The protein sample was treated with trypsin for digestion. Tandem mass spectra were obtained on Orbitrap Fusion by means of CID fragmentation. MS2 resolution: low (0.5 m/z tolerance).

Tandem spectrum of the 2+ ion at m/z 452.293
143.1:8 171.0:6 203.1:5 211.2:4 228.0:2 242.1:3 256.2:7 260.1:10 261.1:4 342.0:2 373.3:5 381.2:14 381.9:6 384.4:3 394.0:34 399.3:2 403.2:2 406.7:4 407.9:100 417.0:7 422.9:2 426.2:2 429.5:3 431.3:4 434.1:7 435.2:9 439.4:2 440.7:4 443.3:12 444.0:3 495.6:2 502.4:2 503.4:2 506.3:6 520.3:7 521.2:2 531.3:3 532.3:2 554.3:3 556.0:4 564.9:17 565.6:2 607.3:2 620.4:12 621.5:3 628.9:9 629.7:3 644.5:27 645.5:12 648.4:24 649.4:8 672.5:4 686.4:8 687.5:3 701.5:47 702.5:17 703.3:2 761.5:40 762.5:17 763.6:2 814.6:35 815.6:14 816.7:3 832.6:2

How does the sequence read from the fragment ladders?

In neutral form, the 2+ precursor at m/z 452.293 has a mass of 902.571 Da.

For the y series, read from the C-terminus and start from water plus a proton (19.018):
y2 203.1: +184.1 = tentatively A + L/I, or P + S, order unknown
y3 260.1: +57.0 = G
y4 373.3: +113.2 = L/I
y5 520.3: +147.0 = F
y6 648.4: +128.1 = K/Q
y7 761.5: +113.1 = L/I
y8 832.6: +71.1 = A
From the last y ion up to MH+: 71.0 = A

b ladder from the N-terminus, baseline proton = 1.007:
b2 143.1: +142.1 = possibly A + A
b3 256.2: +113.1 = L/I
b4 384.4: +128.2 = K/Q
b5 531.3: +146.9 = F
b6 644.5: +113.2 = L/I
b7 701.5: +57.0 = G
b8 814.6: +113.1 = L/I
From the last b ion up to MH+ less water: 71.0 = A

Peptide: AALKFLGLA | calculated mass: 902.559 Da. The ladders do not distinguish L from I or K from Q.

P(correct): 0.99
Ion assignments: 143.1 [b_2] | 203.1 [y_2] | 256.2 [b_3] | 260.1 [y_3] | 373.3 [y_4] | 381.2 [y_7²⁺] | 384.4 [b_4] | 407.9 [b_8²⁺] | 443.3 [precursor-H2O²⁺] | 502.4 [y_5-H2O] | 520.3 [y_5] | 521.2 [y_5 iso1] | 531.3 [b_5] | 644.5 [b_6] | 645.5 [b_6 iso1] | 648.4 [y_6] | 649.4 [y_6 iso1] | 701.5 [b_7] | 702.5 [b_7 iso1] | 761.5 [y_7] | 762.5 [y_7 iso1] | 814.6 [b_8] | 815.6 [b_8 iso1] | 832.6 [y_8]